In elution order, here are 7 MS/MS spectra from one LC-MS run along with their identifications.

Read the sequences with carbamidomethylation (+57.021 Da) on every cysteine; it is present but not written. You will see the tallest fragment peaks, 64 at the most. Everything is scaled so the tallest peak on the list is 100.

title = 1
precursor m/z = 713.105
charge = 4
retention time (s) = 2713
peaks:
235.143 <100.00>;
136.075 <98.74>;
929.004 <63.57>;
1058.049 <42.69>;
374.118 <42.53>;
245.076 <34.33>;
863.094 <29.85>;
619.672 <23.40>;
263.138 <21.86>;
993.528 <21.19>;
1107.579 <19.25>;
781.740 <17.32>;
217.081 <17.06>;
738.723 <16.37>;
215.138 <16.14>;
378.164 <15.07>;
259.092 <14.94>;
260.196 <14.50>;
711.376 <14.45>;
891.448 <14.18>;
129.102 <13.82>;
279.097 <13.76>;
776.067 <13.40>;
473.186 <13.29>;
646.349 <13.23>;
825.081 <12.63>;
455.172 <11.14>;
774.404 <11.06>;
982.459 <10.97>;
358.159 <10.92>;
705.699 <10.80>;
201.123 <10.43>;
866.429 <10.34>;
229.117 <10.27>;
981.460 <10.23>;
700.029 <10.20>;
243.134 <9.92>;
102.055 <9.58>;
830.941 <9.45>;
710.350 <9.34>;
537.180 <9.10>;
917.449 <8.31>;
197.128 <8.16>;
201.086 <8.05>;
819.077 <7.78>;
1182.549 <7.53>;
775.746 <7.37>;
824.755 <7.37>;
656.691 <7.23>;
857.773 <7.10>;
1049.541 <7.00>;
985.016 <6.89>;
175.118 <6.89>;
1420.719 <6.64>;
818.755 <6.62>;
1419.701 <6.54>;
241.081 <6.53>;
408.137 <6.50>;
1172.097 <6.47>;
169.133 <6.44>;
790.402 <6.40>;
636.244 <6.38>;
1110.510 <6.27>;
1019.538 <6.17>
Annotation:
102.055: immonium E
136.075: immonium Y
169.133: internal-PV-28
175.118: y1
197.128: internal-PV
201.086: internal-AE
201.123: internal-EV-28
217.081: internal-DE-28
229.117: internal-EV
235.143: a2
241.081: internal-EE-18
245.076: internal-DE
259.092: internal-EE
263.138: b2
279.097: internal-YD
358.159: internal-EEV
374.118: internal-DEE
378.164: b3
408.137: internal-YDE
473.186: internal-DEEV
537.180: internal-YDEE
619.672: y16^3+
636.244: b5
705.699: y18^3+
710.350: y12^2+
738.723: y19^3+
774.404: y13^2+
781.740: y20^3+
790.402: y6
824.755: y21^3+
830.941: y14^2+
863.094: y22^3+
891.448: y7
917.449: y23^3+
929.004: y16^2+
985.016: y17-17^2+
993.528: y17^2+
1019.538: y8
1049.541: y18-17^2+
1058.049: y18^2+
1107.579: y19^2+
1172.097: y20^2+
1419.701: y12
Best hit: VYDEEVEEPVLKAEAEKTEQEKTR, 99%
Chemical formula: C122H197N31O47; Calculated mass: 2848.3978 Da

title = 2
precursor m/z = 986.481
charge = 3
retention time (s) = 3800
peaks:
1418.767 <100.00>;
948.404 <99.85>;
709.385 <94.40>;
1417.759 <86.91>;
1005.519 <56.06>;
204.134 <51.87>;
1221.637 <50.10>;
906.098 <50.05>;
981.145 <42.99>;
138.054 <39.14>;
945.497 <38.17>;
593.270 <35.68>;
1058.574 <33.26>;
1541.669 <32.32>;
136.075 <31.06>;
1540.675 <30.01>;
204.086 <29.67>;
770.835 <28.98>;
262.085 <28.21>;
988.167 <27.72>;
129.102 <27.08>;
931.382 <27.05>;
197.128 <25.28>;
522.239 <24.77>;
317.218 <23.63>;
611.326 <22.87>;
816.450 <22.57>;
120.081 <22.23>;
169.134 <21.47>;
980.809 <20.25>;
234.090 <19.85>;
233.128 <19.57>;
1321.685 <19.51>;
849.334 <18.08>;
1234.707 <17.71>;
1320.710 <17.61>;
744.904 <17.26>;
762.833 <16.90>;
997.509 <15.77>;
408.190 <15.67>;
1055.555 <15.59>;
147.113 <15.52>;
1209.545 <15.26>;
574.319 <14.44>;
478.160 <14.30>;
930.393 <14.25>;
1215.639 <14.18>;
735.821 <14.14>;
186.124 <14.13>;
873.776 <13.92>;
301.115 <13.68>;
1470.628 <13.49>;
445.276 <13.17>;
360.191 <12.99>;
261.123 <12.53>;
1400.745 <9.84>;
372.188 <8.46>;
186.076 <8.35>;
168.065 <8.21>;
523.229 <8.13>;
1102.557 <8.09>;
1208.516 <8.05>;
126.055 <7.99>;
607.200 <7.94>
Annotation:
120.081: immonium F
129.102: y1-18
136.075: immonium Y
147.113: y1
169.134: internal-VP-28
186.124: y2-18
197.128: internal-VP
204.134: y2
233.128: internal-PY-28
234.090: a2
261.123: internal-PY
262.085: b2
317.218: y3
360.191: internal-VPY
372.188: internal-ENK
408.190: internal-PYF
445.276: y4
478.160: b4
523.229: b9^2+
574.319: y5
593.270: internal-PYFNA
607.200: b5
611.326: y10^2+
709.385: y12^2+
744.904: y13^2+
770.835: b13^2+
816.450: y7
849.334: b7
930.393: b8-18
931.382: b8-17
945.497: y8
948.404: b8
980.809: prec-17^3+
981.145: prec-17^3+ 13C
1005.519: y17^2+
1058.574: y9
1208.516: b10
1221.637: y10
1320.710: y11
1400.745: y12-17
1417.759: y12
1418.767: y12 13C
1540.675: b13
1541.669: b13 13C
Best hit: CTTDENKVPYFNAPVYLENKEQIGK, 99%
Chemical formula: C131H201N33O43S; Calculated mass: 2956.4277 Da; From protein: H/ACA ribonucleoprotein complex subunit 1 (GAR1, Q9NY12)

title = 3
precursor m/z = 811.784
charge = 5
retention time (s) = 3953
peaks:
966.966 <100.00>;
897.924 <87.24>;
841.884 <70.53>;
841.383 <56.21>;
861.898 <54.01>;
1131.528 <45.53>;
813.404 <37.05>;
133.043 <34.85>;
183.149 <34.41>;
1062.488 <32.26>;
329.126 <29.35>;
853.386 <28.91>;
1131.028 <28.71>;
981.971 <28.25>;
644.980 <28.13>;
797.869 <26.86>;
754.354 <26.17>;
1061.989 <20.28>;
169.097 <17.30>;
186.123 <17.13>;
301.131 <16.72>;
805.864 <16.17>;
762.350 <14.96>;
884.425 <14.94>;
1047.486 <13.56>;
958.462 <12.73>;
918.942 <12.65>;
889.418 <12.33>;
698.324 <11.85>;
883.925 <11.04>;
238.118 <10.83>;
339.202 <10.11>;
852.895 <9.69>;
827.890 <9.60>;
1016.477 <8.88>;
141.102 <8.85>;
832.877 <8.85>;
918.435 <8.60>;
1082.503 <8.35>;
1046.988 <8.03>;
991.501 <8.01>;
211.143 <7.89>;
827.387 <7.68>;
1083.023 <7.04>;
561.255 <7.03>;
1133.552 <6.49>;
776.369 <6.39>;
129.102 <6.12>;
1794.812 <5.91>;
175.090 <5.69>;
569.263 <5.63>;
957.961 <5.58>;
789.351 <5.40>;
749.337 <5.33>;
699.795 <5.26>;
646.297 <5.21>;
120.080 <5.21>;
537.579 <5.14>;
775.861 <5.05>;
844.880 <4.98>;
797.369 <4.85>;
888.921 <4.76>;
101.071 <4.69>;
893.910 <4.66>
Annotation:
101.071: immonium Q
120.080: immonium F
129.102: y1-18
133.043: immonium C(cam)
141.102: internal-PA-28
169.097: internal-PA
175.090: a2
183.149: internal-LP-28
211.143: internal-LP
329.126: internal-PAC
339.202: internal-PIQ
537.579: b13^3+
561.255: b14^3+
644.980: y17^3+
698.324: y18^3+
754.354: y20^3+
762.350: y13^2+
776.369: y6
789.351: y14-17^2+
797.869: y14^2+
805.864: b13^2+
832.877: b14-17^2+
841.383: b14^2+
841.884: b14^2+ 13C
852.895: y15-18^2+
853.386: y15-17^2+
861.898: y15^2+
888.921: b15-18^2+
889.418: b15-17^2+
897.924: b15^2+
918.435: y16^2+
918.942: y16^2+ 13C
957.961: y17-18^2+
958.462: y17-17^2+
966.966: y17^2+
981.971: b17^2+
991.501: y8
1046.988: y18^2+
1047.486: y18^2+ 13C
1061.989: b18^2+
1062.488: b18^2+ 13C
1082.503: y19^2+
1131.028: y20^2+
1131.528: y20^2+ 13C
Best hit: MADDNKLFREEFNALPACPIQATCEAASKEENKEK, 90%
Chemical formula: C171H272N48O60S3; Calculated mass: 4053.8871 Da; From protein: Receptor-type tyrosine-protein phosphatase alpha (PTPRA, P18433)

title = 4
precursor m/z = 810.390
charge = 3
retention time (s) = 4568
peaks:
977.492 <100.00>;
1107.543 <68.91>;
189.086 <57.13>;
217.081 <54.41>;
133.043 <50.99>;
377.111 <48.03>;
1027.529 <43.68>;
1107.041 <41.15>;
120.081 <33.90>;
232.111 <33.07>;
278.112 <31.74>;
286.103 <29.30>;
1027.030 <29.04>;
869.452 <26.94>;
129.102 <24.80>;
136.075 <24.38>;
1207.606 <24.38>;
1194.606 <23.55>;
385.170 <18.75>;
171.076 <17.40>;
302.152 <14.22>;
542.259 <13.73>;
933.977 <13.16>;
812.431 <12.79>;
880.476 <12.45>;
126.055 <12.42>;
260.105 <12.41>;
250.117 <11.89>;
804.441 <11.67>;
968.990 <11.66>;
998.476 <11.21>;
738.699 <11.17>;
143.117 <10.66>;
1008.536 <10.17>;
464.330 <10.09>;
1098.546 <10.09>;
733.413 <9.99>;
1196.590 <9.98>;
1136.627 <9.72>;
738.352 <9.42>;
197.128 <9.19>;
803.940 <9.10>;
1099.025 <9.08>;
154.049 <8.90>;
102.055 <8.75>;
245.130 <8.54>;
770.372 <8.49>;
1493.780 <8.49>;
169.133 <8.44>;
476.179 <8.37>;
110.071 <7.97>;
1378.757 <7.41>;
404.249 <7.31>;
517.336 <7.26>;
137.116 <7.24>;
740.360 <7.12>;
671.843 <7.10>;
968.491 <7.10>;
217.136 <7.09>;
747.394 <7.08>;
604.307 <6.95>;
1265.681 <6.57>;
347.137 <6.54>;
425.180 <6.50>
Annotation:
102.055: immonium E
120.081: immonium F
129.102: y1-18
133.043: immonium C(cam)
189.086: a2
217.081: b2
217.136: internal-ML-28
232.111: internal-CV-28
245.130: internal-ML
260.105: internal-CV
347.137: internal-CVS
377.111: b3
404.249: y3
476.179: b4
517.336: y4
733.413: y6
747.394: y12^2+
803.940: y13^2+
804.441: y13^2+ 13C
869.452: y14^2+
880.476: y7
933.977: y15^2+
968.491: y16-18^2+
968.990: y16-18^2+ 13C
977.492: y16^2+
1008.536: y8
1027.030: y17^2+
1027.529: y17^2+ 13C
1107.041: y18^2+
1107.543: y18^2+ 13C
1136.627: y9
1265.681: y10
1378.757: y11
1493.780: y12
Best hit: SECVSEMLDLEKQFSELKEK, 99%
Chemical formula: C103H169N25O38S2; Calculated mass: 2428.1502 Da; From protein: Breast cancer metastasis-suppressor 1 (BRMS1, Q9HCU9)

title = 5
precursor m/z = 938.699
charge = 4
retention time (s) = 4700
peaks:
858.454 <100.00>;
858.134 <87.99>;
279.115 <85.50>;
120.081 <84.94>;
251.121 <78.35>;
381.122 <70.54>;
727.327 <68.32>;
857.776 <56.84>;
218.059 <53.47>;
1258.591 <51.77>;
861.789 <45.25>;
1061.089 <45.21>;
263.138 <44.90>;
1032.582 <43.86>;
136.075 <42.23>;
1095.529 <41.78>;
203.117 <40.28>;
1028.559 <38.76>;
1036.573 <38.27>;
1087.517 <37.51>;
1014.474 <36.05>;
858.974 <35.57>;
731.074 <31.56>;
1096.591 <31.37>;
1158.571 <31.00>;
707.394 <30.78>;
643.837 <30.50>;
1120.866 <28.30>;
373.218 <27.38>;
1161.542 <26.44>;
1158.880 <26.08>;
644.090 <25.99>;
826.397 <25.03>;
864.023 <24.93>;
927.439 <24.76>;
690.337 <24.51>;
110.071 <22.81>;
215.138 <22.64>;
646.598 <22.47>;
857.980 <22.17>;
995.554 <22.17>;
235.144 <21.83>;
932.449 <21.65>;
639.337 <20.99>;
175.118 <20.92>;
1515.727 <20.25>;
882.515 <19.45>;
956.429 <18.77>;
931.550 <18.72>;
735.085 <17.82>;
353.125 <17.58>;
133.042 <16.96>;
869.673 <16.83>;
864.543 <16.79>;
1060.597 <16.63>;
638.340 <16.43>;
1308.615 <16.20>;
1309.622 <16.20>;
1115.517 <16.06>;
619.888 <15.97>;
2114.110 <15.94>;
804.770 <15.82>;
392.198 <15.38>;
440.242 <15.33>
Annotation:
110.071: immonium H
120.081: immonium F
133.042: immonium C(cam)
175.118: y1
251.121: a2
279.115: b2
373.218: y3
392.198: b3
727.327: y6
826.397: y7
927.439: y8
1014.474: y9
1120.866: y31^3+
1161.542: y10
1308.615: y11
1309.622: y11 13C
Best hit: FMITGGNLQDSKDALHLAQTNGMFFSTVGCHPTR, 90%
Chemical formula: C162H251N47O50S3; Calculated mass: 3750.7705 Da; From protein: Deoxyribonuclease TATDN1 (TATDN1, Q6P1N9)

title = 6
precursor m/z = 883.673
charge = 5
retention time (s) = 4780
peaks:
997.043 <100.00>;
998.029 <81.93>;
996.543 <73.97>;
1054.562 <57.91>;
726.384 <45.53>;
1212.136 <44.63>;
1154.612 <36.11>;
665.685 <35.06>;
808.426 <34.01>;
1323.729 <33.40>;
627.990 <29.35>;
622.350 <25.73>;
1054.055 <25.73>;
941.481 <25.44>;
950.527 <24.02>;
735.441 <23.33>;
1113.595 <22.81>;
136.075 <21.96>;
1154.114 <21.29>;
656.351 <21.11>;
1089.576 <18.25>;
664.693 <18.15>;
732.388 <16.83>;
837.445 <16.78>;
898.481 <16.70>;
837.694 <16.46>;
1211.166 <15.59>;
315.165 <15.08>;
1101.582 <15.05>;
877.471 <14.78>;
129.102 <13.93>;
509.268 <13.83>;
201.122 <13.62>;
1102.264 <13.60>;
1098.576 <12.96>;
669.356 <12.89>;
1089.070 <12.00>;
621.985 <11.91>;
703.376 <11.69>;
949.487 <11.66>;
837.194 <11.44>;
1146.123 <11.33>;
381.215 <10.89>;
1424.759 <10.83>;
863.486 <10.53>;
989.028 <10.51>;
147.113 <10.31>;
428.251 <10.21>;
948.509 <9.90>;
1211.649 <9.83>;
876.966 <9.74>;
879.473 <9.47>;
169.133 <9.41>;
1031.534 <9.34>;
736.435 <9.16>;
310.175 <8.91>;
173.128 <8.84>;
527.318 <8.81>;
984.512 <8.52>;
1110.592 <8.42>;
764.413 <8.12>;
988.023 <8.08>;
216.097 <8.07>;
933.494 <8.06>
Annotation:
129.102: y1-18
136.075: immonium Y
147.113: y1
173.128: a2
201.122: b2
216.097: internal-SQ
310.175: y2
315.165: b3
381.215: y3
428.251: b4
509.268: y4
527.318: b5
622.350: y5
627.990: b18^3+
664.693: y17^3+
665.685: b19^3+
669.356: internal-PVQDKT
703.376: b20^3+
732.388: b21^3+
735.441: y6
808.426: b23^3+
863.486: y7
898.481: y15^2+
933.494: y8-17
941.481: b18^2+
950.527: y8
988.023: y17-17^2+
989.028: b19-18^2+
996.543: y17^2+
997.043: y17^2+ 13C
998.029: b19^2+
1054.055: y18^2+
1054.562: b20^2+
1089.070: b21-18^2+
1089.576: b21-17^2+
1101.582: y19-18^2+
1110.592: y19^2+
1113.595: y9
1146.123: b22-17^2+
1154.114: y20^2+
1154.612: b22^2+
1212.136: b23^2+
1323.729: y11
1424.759: y12
Best hit: LSNLVGKPSENHPLHNSGLLSLDPVQDKTPLYSQLLQAYK, 99%
Chemical formula: C198H317N53O61; Calculated mass: 4413.3332 Da; From protein: Mediator of RNA polymerase II transcription subunit 27 (MED27, Q6P2C8)

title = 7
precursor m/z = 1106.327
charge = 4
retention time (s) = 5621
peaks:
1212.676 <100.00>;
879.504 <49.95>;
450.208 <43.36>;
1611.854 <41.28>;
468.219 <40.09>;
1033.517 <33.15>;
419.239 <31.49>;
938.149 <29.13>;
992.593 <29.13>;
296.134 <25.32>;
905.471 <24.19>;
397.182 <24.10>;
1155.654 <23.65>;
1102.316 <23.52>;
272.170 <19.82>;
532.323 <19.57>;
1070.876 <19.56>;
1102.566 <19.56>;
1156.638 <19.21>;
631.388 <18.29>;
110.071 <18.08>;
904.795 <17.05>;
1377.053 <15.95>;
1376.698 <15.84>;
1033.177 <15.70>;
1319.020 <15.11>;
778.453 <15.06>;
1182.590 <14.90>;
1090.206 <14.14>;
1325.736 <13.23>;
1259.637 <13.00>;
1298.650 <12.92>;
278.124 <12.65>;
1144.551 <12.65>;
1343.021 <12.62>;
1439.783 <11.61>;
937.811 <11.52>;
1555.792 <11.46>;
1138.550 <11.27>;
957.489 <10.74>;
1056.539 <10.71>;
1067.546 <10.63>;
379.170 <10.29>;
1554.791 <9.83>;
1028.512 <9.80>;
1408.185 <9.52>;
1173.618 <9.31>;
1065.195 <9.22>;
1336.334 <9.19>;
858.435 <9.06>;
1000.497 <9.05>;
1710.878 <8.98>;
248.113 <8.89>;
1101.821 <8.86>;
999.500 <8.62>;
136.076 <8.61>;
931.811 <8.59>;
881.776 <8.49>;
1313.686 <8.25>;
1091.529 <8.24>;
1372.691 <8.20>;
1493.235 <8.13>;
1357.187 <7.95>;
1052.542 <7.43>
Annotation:
110.071: immonium H
136.076: immonium Y
272.170: y2
278.124: b3-18
296.134: b3
379.170: b4-18
397.182: b4
419.239: y3
450.208: b5-18
468.219: b5
532.323: y4
631.388: y5
778.453: y6
879.504: y7
904.795: b25^3+
905.471: b9
937.811: b26^3+
938.149: b26^3+ 13C
992.593: y8
999.500: b18^2+
1033.177: b29^3+
1033.517: b29^3+ 13C
1052.542: b10
1070.876: b30^3+
1101.821: prec-18^4+
1155.654: y9
1212.676: y10
1319.020: y35^3+
1325.736: y11
1439.783: y12
1611.854: y14
Best hit: ASHTAPQVLFSHREPPLELKDTDAAVGDNIGYITFVLFPR, 90%
Chemical formula: C202H309N53O59; Calculated mass: 4421.2808 Da; From protein: Actin-related protein 2/3 complex subunit 2 (ARPC2, O15144)

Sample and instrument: Sample species: Homo sapiens. Digest: trypsin. Peptide fragmentation: HCD.